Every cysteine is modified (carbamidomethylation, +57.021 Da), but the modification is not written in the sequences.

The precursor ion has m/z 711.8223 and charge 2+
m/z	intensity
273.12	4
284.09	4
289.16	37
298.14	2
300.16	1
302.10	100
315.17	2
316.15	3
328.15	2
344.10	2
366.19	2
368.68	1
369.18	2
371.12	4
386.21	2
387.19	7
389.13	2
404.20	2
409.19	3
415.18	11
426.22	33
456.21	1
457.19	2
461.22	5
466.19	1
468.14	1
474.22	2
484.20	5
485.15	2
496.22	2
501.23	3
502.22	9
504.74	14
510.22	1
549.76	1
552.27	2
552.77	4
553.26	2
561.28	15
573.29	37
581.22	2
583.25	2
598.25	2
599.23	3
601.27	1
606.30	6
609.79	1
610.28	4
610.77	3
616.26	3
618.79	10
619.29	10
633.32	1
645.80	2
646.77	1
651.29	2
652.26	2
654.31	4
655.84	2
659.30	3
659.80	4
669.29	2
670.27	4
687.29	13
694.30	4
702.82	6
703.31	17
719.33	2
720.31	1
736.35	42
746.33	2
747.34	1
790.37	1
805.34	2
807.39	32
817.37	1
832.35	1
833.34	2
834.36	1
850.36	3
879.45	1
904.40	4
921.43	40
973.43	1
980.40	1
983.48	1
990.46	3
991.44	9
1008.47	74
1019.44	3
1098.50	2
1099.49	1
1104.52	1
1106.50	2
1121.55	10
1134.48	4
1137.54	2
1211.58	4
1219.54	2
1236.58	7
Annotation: y3 at 289.16, y4 at 426.22, y5 at 573.29, y6 at 736.35, y6(2+) at 368.68, y7 at 807.39, y7(2+) at 404.20, y8 at 921.43, y8(2+) at 461.22, y9 at 1008.47, y9(2+) at 504.74, y10 at 1121.55, y10(2+) at 561.28, y11 at 1236.58, y11(2+) at 618.79, y12(2+) at 654.31, b3 at 302.10, b4 at 415.18, b5 at 502.22, b6 at 616.26, b7 at 687.29, b8 at 850.36, b10 at 1134.48, y4-NH3 at 409.19, y6-NH3 at 719.33, y8-NH3 at 904.40, y9-H2O at 990.46, y9-NH3 at 991.44, y9-NH3(2+) at 496.22, y10-NH3 at 1104.52, y10-H2O(2+) at 552.27, y10-NH3(2+) at 552.77, y11-NH3 at 1219.54, y11-H2O(2+) at 609.79, y11-NH3(2+) at 610.28, y12-NH3(2+) at 645.80, b3-H2O at 284.09, b5-H2O at 484.20, b6-H2O at 598.25, b6-NH3 at 599.23, b7-H2O at 669.29, b7-NH3 at 670.27, b8-H2O at 832.35, b8-NH3 at 833.34, b9-NH3 at 980.40, a4 at 387.19, a5 at 474.22, a7 at 659.30, a10 at 1106.50, precursor-H2O(2+) at 702.82, precursor-NH3(2+) at 703.31, int. SNA at 273.12, int. DLS-H2O at 298.14, int. ADL at 300.16, int. LSN at 315.17, int. DLS at 316.15, int. LSNA at 386.21, y11(2+) M+1 at 619.29
Match: DADLSNAYFHGGR
ID confidence: near certain
Modified residues: none
Chemical formula: C61H87N19O21
Monoisotopic mass: 1421.6324 Da
Precursor mass error: -1.6 ppm
Intensity explained: 88%
Cleavages seen: 10 of 12
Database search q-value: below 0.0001
Source protein: Pentapeptide repeat protein (MXAN_5913, Q1CZX3)
Taxon: Myxococcus xanthus
Stretches of unproven order: G11-R13

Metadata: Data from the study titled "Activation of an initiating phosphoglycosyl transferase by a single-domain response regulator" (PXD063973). The sample was taken from Myxococcus xanthus DK 1622. Recorded for this sample: strain: DK1622 background; material: cells. Proteolytic enzyme: trypsin. Data were collected with HCD fragmentation on Orbitrap Exploris 480.